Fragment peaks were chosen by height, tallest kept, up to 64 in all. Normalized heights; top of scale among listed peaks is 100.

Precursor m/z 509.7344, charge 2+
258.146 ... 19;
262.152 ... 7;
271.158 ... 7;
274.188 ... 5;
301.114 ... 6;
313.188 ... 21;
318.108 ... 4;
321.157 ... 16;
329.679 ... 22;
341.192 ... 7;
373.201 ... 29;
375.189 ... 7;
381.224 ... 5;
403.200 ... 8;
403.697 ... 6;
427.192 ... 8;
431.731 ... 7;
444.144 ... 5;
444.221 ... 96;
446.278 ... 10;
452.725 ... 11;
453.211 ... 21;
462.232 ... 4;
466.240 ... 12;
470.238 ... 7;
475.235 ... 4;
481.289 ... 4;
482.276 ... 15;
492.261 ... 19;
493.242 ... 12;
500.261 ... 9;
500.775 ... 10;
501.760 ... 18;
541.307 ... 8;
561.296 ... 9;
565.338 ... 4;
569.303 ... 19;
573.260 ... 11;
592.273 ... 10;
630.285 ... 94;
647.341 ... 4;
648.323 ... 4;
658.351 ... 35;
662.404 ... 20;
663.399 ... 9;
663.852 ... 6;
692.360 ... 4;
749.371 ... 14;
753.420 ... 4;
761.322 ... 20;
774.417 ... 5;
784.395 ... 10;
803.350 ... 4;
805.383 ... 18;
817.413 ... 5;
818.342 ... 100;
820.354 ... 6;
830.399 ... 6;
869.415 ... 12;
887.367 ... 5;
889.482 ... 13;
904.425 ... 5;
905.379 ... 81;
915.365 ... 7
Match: LSGMGEPGDR (prob. 0.99)
Modified residues: none
Error: -0.7 ppm
Bonds covered: 6 of 9
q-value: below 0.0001
Taxon: Myxococcus xanthus
Observed mass: 1017.454 Da
Order taken from the database: P7-R10
Marked peaks: 444.221 is y4 | 573.260 is y5 | 630.285 is y6 | 761.322 is y7 | 818.342 is y8 | 905.379 is y9 | 258.146 is b3 | 427.192 is y4-NH3 | 887.367 is y9-H2O

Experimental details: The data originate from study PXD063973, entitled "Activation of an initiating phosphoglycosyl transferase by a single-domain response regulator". The sample material stems from Myxococcus xanthus DK 1622. Sample conditions: strain: DK1622 background; material: cells. Cleavage enzyme: trypsin. Measured on Orbitrap Exploris 480 (HCD).